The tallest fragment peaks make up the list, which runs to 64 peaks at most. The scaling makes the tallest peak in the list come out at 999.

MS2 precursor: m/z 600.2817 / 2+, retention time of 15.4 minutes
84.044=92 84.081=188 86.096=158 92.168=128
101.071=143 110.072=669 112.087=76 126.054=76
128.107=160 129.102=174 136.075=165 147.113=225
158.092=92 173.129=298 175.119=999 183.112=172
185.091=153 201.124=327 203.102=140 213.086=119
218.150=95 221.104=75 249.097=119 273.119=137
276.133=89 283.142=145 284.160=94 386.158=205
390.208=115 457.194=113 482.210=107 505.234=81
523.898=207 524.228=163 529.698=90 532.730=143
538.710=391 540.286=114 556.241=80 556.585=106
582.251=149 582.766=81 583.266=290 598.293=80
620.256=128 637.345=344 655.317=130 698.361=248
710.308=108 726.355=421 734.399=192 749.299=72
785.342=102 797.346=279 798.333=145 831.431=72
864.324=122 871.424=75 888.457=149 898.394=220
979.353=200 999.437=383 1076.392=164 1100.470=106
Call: VTTTSQEYDR - 0.99
Chemical formula: C49H78N14O21
Calculated mass: 1198.5466 Da
Mass error: +1.9 ppm
Share of listed intensity explained: 33%
Bonds covered: 7 of 9
Protein match: Cyclin-G-associated kinase (Gak, Q99KY4)
Protein positions: 606-615
Protein's organism: Mus musculus
Order not fixed by the main ion series: E7-D9
Annotated peaks: 84.044: imm(E-H2O) | 101.071: imm(Q) | 112.087: imm(R-NH3) | 136.075: imm(Y) | 158.092: y1-NH3 | 173.129: a2 | 175.119: y1 | 183.112: b2-H2O | 201.124: b2 | 273.119: y2-NH3 | 284.160: b3-H2O | 582.251: y4 | 710.308: y5 | 797.346: y6 | 898.394: y7 | 999.437: y8 | 1100.470: y9
Another precursor seems to contribute: RPGATDGAPDDEDDGASR, charge 3, m/z 601.25; its peaks: 390.208: y4 | 505.234: y5 | 598.293: b6 | 655.317: b7 | 726.355: b8

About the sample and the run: In terms of species, the sample is from Mus musculus. The study tests a simple gas-curtain device (NanoBlow) that keeps contaminant ions out of the mass spectrometer inlet during nanoLC-MS. A mouse brain tryptic digest was injected repeatedly at two peptide loads to follow contaminant build-up and peptide identifications over many injections. Sample conditions: material: brain tryptic digest; dose: 100 ng peptide injected. The sample was digested using trypsin. Run on Q Exactive, fragmented with HCD.